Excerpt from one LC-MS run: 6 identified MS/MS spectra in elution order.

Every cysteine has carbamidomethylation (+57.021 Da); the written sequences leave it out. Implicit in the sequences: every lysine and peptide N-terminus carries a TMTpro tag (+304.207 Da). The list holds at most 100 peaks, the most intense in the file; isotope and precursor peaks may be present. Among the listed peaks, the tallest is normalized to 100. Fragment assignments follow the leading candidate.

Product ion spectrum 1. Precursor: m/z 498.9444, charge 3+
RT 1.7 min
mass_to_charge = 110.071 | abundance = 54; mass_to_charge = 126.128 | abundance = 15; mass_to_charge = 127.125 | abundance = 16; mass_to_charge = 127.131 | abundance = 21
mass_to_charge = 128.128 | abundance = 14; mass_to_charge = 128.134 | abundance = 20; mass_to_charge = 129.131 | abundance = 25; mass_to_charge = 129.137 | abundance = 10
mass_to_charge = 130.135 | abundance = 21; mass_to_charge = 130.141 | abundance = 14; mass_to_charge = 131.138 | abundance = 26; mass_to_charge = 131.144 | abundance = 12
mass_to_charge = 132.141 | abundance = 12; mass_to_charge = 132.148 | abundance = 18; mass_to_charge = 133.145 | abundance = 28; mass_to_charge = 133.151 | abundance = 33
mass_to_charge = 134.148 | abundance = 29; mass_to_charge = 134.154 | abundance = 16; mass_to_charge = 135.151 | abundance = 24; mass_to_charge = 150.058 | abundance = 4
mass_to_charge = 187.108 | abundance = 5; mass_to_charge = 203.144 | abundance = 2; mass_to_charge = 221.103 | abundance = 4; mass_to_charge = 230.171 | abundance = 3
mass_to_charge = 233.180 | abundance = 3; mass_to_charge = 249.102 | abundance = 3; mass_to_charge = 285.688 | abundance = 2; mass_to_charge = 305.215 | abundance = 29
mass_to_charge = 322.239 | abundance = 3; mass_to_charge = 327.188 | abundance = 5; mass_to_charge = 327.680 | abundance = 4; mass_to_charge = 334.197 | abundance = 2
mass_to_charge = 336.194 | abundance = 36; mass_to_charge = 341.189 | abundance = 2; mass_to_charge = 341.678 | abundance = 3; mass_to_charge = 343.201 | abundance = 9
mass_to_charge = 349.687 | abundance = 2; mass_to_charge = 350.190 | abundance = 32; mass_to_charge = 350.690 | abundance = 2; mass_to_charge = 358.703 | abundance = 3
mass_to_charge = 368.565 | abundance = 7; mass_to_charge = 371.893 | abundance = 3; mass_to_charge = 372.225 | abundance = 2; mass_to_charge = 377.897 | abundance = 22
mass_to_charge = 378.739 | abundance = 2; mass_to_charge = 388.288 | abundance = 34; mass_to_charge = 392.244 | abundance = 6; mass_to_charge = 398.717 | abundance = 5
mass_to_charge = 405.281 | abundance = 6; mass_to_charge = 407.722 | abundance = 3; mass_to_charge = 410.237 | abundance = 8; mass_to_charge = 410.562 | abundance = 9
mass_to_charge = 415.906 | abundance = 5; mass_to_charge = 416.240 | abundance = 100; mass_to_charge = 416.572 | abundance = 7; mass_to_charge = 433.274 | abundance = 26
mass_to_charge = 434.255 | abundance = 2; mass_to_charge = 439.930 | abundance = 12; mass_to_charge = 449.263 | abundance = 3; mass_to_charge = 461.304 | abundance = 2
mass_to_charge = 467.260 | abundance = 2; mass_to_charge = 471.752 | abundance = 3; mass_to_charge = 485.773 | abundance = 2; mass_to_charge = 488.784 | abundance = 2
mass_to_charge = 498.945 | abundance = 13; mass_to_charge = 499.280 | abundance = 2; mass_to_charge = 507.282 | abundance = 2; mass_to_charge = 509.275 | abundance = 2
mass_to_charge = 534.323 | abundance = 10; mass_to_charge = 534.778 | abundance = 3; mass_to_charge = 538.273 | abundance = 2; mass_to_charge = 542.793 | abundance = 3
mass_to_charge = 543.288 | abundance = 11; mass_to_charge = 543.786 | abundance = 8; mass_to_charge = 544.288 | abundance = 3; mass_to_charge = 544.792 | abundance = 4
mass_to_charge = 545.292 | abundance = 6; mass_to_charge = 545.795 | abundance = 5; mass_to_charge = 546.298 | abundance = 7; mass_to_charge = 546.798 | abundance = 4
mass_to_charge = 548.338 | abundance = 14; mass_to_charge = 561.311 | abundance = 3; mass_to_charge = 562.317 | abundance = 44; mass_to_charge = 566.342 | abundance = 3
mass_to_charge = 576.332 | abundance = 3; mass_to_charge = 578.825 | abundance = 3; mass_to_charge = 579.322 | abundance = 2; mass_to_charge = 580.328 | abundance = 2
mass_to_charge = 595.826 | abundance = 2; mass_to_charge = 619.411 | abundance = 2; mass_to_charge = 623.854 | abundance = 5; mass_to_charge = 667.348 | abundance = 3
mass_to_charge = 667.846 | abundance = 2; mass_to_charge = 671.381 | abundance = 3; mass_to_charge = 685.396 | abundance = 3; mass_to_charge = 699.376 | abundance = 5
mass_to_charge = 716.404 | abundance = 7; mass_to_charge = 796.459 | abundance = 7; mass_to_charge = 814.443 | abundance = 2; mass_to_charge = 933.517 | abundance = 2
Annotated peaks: 110.071 [immonium H], 126.128 [reporter], 127.125 [reporter], 127.131 [reporter], 128.128 [reporter], 128.134 [reporter], 129.131 [reporter], 129.137 [reporter], 130.135 [reporter], 130.141 [reporter], 131.138 [reporter], 131.144 [reporter], 132.141 [reporter], 132.148 [reporter], 133.145 [reporter], 133.151 [reporter], 134.148 [reporter], 134.154 [reporter], 135.151 [reporter], 150.058 [y1], 305.215 [cleaved tag], 341.189 [b3-H2O 2+], 341.678 [b3-NH3 2+], 350.190 [b3 2+], 350.690 [b3 2+ M+1], 405.281 [a1], 433.274 [b1], 467.260 [y5 2+], 498.945 [prec 3+], 499.280 [prec 3+ M+1], 534.323 [a2], 545.292 [b2-NH3], 562.317 [b2], 566.342 [b4 2+], 623.854 [b5 2+], 671.381 [a3], 685.396 [int(HKD)], 699.376 [b3], 796.459 [y4], 814.443 [int(EHKD)], 933.517 [y5]
Assignment: QEHKDVM (near certain, 99%)
Formula: C52[13C]14H109N13[15N]4O19S | Precursor mass error: -2.9 ppm | Matched intensity: 60% | From protein: Glial fibrillary acidic protein (GFAP, P14136)

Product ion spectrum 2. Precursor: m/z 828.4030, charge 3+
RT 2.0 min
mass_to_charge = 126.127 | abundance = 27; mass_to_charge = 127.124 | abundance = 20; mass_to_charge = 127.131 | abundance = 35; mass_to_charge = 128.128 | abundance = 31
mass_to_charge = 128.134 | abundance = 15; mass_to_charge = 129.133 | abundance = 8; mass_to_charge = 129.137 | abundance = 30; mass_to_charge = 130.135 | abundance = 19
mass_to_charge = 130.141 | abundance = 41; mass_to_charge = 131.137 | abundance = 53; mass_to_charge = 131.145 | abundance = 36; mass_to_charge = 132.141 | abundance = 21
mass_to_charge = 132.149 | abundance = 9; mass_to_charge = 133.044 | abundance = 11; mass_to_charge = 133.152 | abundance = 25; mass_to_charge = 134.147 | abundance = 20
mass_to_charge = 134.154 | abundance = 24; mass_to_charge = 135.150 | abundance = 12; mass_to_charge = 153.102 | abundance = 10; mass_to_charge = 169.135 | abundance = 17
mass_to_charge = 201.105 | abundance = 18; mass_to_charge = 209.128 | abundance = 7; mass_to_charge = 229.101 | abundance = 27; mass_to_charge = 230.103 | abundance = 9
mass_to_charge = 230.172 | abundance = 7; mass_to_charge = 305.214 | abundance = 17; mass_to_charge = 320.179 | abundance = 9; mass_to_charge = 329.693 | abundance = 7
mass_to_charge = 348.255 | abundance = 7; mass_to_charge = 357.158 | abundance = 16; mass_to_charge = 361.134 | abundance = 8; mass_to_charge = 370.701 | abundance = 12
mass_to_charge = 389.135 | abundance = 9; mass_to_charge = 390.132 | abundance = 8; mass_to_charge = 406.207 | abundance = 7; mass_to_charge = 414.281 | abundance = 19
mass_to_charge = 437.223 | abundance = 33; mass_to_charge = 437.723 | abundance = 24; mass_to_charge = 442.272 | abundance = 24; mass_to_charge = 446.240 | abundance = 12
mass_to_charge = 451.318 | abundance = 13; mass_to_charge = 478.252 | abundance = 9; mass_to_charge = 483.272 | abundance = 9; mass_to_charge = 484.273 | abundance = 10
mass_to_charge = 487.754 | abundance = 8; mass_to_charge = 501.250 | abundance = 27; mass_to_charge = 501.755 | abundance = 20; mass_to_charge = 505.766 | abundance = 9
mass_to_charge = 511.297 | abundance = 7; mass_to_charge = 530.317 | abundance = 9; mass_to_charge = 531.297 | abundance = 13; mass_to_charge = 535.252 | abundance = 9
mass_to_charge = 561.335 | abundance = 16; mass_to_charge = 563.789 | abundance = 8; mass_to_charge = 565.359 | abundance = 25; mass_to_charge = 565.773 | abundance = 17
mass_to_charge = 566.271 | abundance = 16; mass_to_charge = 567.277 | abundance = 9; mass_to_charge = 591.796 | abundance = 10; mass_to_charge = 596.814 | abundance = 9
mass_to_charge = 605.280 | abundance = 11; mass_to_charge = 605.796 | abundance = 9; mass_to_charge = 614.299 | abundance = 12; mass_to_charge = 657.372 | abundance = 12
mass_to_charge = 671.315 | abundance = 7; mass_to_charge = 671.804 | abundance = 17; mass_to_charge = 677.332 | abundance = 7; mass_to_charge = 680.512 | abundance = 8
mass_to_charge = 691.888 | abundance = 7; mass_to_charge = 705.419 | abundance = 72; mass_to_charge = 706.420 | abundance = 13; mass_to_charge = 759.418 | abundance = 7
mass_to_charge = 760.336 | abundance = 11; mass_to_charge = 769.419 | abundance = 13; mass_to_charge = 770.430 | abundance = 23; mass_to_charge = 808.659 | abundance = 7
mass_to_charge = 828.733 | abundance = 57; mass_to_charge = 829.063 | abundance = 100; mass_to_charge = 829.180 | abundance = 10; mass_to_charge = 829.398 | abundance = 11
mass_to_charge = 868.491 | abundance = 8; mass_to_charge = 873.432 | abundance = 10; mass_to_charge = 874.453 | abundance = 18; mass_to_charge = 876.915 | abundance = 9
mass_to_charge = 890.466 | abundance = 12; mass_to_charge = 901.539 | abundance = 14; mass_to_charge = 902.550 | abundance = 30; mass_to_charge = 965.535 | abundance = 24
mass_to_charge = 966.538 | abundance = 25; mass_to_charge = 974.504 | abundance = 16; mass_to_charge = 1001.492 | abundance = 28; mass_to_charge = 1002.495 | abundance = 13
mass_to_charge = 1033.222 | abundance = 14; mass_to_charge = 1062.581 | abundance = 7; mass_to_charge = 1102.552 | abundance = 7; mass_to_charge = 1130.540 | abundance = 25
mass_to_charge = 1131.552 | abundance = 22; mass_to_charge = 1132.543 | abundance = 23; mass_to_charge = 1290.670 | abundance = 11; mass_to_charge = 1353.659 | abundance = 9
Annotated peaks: 126.127 [reporter], 127.124 [reporter], 127.131 [reporter], 128.128 [reporter], 128.134 [reporter], 129.133 [reporter], 129.137 [reporter], 130.135 [reporter], 130.141 [reporter], 131.137 [reporter], 131.145 [reporter], 132.141 [reporter], 132.149 [reporter], 133.044 [immonium C(cam)], 133.152 [reporter], 134.147 [reporter], 134.154 [reporter], 135.150 [reporter], 305.214 [cleaved tag], 320.179 [b3-H2O 2+], 357.158 [int(CPV)], 370.701 [b4-H2O 2+], 414.281 [a1], 437.223 [b5 2+], 437.723 [b5 2+ M+1], 442.272 [b1], 451.318 [y1], 483.272 [y6 2+], 501.250 [b6 2+], 501.755 [b6 2+ M+1], 511.297 [b2-H2O], 565.359 [y2], 565.773 [b7 2+], 566.271 [b7 2+ M+1], 614.299 [b8 2+], 677.332 [y9 2+], 705.419 [y4-CH4SO], 706.420 [y4-CH4SO M+1], 769.419 [y4], 868.491 [y5], 873.432 [b5], 901.539 [y6-CH4SO], 965.535 [y6], 966.538 [y6 M+1], 1001.492 [b6], 1002.495 [b6 M+1], 1130.540 [b7], 1131.552 [b7 M+1], 1353.659 [y9]
Assignment: HSQTDQEPMCPVGM(ox)NK (near certain, 99%)
Formula: C90[13C]14H169N25[15N]4O34S3 | Precursor mass error: -1.1 ppm | Matched intensity: 59% | From protein: Collagen alpha-2(IV) chain (COL4A2, P08572)

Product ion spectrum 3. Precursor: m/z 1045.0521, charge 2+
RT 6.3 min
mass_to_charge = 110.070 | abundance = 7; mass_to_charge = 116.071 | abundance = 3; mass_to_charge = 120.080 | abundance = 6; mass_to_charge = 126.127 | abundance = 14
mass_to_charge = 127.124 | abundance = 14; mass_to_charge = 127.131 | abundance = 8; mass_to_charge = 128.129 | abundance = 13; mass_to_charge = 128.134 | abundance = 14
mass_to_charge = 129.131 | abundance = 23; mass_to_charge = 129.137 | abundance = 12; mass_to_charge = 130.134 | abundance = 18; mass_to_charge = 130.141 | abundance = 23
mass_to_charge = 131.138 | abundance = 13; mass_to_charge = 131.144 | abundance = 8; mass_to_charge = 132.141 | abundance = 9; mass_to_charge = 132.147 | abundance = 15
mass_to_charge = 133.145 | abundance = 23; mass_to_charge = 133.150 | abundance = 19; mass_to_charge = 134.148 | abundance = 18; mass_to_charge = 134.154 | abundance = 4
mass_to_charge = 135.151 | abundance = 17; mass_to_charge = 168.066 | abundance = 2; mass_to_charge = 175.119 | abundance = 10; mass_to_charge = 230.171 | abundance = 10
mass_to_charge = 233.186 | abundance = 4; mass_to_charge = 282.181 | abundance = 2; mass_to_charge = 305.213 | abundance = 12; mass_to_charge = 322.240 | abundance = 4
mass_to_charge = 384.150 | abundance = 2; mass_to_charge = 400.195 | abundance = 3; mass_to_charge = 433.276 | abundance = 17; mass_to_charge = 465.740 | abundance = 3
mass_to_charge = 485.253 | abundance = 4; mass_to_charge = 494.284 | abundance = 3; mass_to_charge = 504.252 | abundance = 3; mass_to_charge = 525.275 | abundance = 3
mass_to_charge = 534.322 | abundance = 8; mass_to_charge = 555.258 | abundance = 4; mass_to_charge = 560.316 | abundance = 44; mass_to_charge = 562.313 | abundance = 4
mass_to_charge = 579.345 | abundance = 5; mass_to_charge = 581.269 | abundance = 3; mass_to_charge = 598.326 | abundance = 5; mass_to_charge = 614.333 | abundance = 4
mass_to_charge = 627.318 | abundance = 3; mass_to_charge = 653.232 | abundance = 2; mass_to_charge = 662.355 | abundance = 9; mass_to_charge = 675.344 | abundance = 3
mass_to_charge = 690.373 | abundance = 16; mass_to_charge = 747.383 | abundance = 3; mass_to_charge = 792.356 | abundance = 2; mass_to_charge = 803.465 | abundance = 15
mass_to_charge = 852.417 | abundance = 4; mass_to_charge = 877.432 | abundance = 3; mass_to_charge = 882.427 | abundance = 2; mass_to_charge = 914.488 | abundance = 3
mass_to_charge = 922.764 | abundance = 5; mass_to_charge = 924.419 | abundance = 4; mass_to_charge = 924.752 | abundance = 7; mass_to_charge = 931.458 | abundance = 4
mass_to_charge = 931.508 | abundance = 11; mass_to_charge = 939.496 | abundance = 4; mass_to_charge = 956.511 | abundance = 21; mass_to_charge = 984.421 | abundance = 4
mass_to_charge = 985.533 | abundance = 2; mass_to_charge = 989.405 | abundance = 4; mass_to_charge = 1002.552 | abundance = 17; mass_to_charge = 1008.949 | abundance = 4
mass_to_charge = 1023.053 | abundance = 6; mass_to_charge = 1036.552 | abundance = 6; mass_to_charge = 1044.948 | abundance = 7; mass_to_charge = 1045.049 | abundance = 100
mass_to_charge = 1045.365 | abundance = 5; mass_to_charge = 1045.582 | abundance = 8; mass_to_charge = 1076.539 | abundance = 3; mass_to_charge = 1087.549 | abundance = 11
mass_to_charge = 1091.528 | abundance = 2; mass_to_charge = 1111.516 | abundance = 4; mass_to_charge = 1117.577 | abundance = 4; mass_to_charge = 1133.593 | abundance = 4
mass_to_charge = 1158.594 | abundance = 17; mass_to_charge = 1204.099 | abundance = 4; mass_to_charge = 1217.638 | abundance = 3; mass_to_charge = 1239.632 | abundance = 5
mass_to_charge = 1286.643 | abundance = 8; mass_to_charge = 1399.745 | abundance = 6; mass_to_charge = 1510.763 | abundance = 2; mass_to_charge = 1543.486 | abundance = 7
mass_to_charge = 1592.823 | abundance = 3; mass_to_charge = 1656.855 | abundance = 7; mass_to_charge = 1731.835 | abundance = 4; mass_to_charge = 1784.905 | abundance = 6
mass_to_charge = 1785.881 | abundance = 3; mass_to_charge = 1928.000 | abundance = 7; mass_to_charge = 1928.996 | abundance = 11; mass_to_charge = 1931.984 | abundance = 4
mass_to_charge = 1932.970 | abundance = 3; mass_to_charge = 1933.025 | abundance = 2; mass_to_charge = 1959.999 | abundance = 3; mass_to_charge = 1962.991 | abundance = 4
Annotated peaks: 126.127 [reporter], 127.124 [reporter], 127.131 [reporter], 128.129 [reporter], 128.134 [reporter], 129.131 [reporter], 129.137 [reporter], 130.134 [reporter], 130.141 [reporter], 131.138 [reporter], 131.144 [reporter], 132.141 [reporter], 132.147 [reporter], 133.145 [reporter], 133.150 [reporter], 134.148 [reporter], 134.154 [reporter], 135.151 [reporter], 175.119 [y1], 282.181 [int(PLA)], 305.213 [cleaved tag], 433.276 [b1], 534.322 [a2], 560.316 [y5], 562.313 [b2], 675.344 [y6], 690.373 [b3], 803.465 [b4], 914.488 [b5-NH3], 931.508 [b5], 939.496 [y9-NH3], 956.511 [y9], 985.533 [b6-NH3], 1002.552 [b6], 1036.552 [prec-NH3 2+], 1045.049 [prec 2+], 1087.549 [y10], 1133.593 [b7], 1158.594 [y11], 1286.643 [y12], 1399.745 [y13], 1510.763 [y14-NH3], 1656.855 [y15]
Assignment: QEQIQAMPLADSQAVR (near certain, 99%)
Formula: C82[13C]7H150N24[15N]2O29S | Precursor mass error: -3.0 ppm | Matched intensity: 72% | From protein: Plectin (PLEC, Q15149)

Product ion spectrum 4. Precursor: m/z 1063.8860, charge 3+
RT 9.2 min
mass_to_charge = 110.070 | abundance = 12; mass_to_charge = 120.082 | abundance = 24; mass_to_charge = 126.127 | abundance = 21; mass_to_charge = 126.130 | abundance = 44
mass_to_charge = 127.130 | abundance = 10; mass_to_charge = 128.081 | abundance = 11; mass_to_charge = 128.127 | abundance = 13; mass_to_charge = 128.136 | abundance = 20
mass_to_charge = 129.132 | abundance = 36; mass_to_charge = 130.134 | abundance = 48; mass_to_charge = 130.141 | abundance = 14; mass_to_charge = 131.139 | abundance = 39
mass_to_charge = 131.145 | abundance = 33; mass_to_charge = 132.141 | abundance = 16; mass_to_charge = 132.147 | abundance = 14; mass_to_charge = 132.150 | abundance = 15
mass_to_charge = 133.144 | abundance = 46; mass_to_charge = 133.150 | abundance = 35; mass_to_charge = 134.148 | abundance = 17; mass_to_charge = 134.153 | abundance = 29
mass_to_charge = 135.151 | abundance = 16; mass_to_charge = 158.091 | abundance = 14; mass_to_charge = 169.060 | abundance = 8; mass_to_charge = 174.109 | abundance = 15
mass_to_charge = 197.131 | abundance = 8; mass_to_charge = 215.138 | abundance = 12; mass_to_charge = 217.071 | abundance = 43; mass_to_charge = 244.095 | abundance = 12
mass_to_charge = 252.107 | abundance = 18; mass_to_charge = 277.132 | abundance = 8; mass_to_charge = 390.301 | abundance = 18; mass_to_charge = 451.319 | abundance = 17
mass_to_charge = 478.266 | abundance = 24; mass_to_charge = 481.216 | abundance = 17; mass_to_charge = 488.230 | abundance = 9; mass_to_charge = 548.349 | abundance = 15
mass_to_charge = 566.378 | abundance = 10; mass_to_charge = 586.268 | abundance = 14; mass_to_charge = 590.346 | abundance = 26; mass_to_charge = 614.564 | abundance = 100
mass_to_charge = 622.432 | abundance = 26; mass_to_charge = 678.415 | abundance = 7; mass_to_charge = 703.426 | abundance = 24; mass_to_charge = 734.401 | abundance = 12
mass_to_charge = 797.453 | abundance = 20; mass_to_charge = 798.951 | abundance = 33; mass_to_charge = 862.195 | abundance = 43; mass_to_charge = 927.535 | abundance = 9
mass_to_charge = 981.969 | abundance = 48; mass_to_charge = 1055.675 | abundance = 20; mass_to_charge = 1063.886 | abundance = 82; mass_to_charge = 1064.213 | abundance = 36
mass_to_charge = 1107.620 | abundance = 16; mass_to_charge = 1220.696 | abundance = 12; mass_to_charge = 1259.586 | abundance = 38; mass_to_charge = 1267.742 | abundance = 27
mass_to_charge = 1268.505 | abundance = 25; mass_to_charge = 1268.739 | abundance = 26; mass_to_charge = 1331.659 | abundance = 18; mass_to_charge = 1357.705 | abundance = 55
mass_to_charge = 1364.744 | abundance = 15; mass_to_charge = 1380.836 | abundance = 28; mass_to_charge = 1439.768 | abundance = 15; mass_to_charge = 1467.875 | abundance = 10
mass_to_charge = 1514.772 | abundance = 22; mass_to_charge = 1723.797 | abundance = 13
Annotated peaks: 126.127 [reporter], 126.130 [reporter], 127.130 [reporter], 128.127 [reporter], 128.136 [reporter], 129.132 [reporter], 130.134 [reporter], 130.141 [reporter], 131.139 [reporter], 131.145 [reporter], 132.141 [reporter], 132.147 [reporter], 132.150 [reporter], 133.144 [reporter], 133.150 [reporter], 134.148 [reporter], 134.153 [reporter], 135.151 [reporter], 451.319 [y1], 590.346 [b3], 703.426 [b4], 798.951 [y9 2+], 1055.675 [y4], 1063.886 [prec 3+], 1064.213 [prec 3+ M+1], 1267.742 [y6], 1268.739 [y6 M+1], 1380.836 [y7], 1467.875 [y8]
Assignment: GDILLDENCCVESLPDKDGK (very likely, 90%)
Formula: C117[13C]21H228N28[15N]6O46S2 | Precursor mass error: -4.8 ppm | Matched intensity: 50% | From protein: Switch-associated protein 70 (SWAP70, Q9UH65)

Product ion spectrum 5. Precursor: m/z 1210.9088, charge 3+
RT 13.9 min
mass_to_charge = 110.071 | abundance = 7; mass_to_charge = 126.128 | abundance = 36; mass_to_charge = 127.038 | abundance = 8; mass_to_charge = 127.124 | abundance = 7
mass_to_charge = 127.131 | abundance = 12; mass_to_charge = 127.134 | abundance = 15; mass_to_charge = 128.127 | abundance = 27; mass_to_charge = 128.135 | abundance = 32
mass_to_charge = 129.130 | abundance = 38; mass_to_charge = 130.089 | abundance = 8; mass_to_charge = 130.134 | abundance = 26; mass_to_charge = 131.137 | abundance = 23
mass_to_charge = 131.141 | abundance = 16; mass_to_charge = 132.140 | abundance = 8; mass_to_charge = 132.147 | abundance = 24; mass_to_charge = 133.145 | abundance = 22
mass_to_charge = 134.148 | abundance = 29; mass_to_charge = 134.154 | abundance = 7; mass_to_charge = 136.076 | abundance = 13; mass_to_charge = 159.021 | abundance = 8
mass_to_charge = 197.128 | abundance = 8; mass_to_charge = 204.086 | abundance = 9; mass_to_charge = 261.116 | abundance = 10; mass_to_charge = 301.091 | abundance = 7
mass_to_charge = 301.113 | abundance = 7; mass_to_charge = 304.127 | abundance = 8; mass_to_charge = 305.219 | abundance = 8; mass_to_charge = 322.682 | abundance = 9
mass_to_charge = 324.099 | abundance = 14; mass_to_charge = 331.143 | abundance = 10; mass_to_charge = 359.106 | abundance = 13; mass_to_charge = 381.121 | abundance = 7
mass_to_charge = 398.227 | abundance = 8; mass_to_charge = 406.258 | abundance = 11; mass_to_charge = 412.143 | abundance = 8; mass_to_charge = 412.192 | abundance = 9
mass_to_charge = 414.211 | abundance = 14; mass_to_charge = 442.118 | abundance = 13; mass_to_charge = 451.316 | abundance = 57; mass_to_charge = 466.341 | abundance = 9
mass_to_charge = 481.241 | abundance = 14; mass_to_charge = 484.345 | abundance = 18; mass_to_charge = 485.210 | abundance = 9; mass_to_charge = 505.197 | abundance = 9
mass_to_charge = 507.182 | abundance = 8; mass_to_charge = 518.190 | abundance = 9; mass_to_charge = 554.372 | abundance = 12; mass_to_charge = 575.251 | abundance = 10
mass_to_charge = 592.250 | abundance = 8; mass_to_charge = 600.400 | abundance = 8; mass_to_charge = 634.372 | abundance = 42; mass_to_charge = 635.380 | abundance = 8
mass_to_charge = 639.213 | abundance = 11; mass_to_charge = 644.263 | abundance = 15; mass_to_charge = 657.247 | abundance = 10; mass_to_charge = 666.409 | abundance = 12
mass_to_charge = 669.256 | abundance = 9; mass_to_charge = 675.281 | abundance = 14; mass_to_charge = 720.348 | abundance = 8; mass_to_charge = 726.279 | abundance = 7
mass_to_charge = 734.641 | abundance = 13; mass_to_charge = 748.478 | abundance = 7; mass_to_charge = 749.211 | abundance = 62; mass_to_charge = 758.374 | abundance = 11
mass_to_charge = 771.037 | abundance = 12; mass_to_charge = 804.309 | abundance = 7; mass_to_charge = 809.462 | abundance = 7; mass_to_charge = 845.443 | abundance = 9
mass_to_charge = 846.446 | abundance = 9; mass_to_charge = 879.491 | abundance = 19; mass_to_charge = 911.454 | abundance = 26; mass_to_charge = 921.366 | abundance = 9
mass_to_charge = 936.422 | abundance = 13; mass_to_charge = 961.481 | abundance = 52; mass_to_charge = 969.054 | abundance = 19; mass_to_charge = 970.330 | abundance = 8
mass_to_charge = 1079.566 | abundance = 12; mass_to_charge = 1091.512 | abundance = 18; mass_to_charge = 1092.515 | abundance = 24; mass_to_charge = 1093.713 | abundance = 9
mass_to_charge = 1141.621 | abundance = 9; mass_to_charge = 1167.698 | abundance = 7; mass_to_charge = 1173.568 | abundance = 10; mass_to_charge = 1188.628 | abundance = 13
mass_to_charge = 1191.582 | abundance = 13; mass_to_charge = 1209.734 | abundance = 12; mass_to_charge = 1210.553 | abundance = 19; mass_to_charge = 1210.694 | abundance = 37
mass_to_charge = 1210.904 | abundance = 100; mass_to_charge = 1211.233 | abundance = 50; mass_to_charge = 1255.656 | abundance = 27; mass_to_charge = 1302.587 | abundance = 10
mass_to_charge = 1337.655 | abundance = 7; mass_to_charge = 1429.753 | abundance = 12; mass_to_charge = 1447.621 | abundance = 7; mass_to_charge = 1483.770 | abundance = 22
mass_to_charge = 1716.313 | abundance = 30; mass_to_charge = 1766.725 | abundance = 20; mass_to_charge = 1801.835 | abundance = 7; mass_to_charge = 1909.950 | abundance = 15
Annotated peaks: 126.128 [reporter], 127.124 [reporter], 127.131 [reporter], 127.134 [reporter], 128.127 [reporter], 128.135 [reporter], 129.130 [reporter], 130.134 [reporter], 131.137 [reporter], 131.141 [reporter], 132.140 [reporter], 132.147 [reporter], 133.145 [reporter], 134.148 [reporter], 134.154 [reporter], 136.076 [immonium Y], 301.113 [int(DNA)], 331.143 [int(CGI)], 381.121 [int(YCG)], 406.258 [b1], 451.316 [y1], 507.182 [int(NDNY)], 634.372 [b3], 635.380 [b3 M+1], 846.446 [b5], 961.481 [b6], 1092.515 [b7], 1141.621 [y7], 1173.568 [b8-H2O], 1191.582 [b8], 1210.904 [prec 3+], 1211.233 [prec 3+ M+1], 1255.656 [y8], 1483.770 [y10]
Assignment: TLDPDDMVYCGIYDNALDNDNYNLAK (very likely, 90%)
Formula: C145[13C]14H242N34[15N]4O54S2 | Precursor mass error: -2.9 ppm | Matched intensity: 50% | From protein: Glycogen debranching enzyme (AGL, P35573)

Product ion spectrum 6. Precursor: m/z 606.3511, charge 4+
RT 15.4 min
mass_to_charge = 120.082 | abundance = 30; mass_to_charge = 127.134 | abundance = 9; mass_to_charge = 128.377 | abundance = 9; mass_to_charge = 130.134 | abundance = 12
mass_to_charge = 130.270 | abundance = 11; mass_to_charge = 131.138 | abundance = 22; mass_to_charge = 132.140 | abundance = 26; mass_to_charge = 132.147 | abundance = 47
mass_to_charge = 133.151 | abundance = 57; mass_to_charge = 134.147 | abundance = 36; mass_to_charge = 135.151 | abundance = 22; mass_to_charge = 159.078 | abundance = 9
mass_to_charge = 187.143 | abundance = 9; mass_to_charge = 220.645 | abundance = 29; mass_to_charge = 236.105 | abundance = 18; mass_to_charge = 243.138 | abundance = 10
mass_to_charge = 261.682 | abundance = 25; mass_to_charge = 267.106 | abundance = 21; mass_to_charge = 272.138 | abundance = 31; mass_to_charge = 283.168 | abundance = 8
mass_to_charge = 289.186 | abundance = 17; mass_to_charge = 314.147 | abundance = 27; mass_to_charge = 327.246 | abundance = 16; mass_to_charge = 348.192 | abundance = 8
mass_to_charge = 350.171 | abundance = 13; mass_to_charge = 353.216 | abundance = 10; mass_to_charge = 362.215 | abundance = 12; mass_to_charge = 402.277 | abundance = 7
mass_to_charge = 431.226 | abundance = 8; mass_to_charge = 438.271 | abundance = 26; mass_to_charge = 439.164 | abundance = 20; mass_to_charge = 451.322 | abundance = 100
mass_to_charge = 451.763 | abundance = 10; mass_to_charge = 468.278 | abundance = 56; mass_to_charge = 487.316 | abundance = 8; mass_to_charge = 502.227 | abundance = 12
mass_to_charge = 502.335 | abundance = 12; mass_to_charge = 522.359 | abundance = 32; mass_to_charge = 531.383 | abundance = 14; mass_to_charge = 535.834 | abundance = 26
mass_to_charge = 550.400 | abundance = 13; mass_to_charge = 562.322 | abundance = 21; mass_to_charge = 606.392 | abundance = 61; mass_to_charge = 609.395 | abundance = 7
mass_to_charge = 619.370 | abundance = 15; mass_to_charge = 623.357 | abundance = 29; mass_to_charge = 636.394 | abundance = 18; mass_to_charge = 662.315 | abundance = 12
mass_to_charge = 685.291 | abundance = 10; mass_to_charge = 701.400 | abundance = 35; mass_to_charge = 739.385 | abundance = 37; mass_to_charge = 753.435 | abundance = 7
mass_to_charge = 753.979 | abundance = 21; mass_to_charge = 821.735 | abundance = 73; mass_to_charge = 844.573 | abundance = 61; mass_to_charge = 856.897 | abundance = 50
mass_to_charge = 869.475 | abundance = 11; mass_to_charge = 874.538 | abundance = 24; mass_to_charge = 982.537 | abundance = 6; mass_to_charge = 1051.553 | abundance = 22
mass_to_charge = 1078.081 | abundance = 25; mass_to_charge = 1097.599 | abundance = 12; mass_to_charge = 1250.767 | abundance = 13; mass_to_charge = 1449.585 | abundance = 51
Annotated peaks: 120.082 [immonium F], 127.134 [reporter], 130.134 [reporter], 131.138 [reporter], 132.140 [reporter], 132.147 [reporter], 133.151 [reporter], 134.147 [reporter], 135.151 [reporter], 261.682 [y2 2+], 348.192 [int(TFV)], 431.226 [int(PVFS)], 451.322 [y1], 468.278 [b1], 522.359 [y2], 609.395 [y3], 701.400 [y11 2+], 874.538 [b5]
Assignment: YPLPVFSTFVLTGSSAK (very likely, 90%)
Formula: C103[13C]14H182N20[15N]4O30 | Precursor mass error: -2.1 ppm | Matched intensity: 37% | From protein: DENN domain-containing protein 4C (DENND4C, Q5VZ89)

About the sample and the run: Species of origin: Homo sapiens. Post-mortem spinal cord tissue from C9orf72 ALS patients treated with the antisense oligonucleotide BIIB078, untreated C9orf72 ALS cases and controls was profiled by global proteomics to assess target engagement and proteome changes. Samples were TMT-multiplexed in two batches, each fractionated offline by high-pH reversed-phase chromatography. Conditions of this sample: run type: fraction series; material: spinal cord tissue; extract: high-pH reversed-phase peptide fraction; fraction: 62. Protein digestion was performed with trypsin. Instrument: Orbitrap Astral; fragmentation: HCD.